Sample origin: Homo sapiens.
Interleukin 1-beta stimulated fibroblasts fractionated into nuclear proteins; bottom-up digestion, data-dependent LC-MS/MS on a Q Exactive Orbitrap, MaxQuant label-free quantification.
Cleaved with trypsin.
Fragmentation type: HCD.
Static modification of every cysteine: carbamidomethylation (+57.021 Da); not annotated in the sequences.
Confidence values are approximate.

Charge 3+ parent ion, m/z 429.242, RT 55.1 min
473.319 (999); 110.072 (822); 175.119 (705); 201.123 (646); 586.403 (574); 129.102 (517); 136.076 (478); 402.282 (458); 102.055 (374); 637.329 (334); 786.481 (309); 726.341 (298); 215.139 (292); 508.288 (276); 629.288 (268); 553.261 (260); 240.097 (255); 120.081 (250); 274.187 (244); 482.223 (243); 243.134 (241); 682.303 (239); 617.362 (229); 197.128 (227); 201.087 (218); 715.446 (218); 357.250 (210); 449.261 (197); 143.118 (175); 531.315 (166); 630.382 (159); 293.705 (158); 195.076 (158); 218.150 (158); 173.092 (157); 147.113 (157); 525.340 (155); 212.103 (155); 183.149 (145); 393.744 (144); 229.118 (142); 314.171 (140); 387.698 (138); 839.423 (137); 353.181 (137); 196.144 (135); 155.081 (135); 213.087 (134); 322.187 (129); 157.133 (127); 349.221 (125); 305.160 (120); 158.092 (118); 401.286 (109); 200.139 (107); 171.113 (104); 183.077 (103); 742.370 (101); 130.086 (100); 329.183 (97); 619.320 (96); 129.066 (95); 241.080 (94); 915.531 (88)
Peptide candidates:
  QELEAELAKVR (99%)
Modifications: none | Calculated mass: 1284.7038 Da | Share of listed intensity explained: 40% | Bonds covered: 8 of 10 | Protein: Plectin (PLEC, Q15149) | Species: Homo sapiens | Observed mass: 1284.704 Da | Order not shown by the fragments: Q1-L3
Ion assignments:
mz,ion
175.119,y1 +R
274.187,y2 +V
402.282,y3 +K
473.319,y4 +A
586.403,y5 +L
293.705,y5++
715.446,y6 +E
786.481,y7 +A
393.744,y7++
915.531,y8 +E
158.092,y1-NH3
349.221,y6-H2O++
449.261,y8-H2O++
240.097,b2-H2O
241.080,b2-NH3
353.181,b3-H2O
482.223,b4-H2O
553.261,b5-H2O
682.303,b6-H2O
314.171,int. LEA
102.055,imm(E)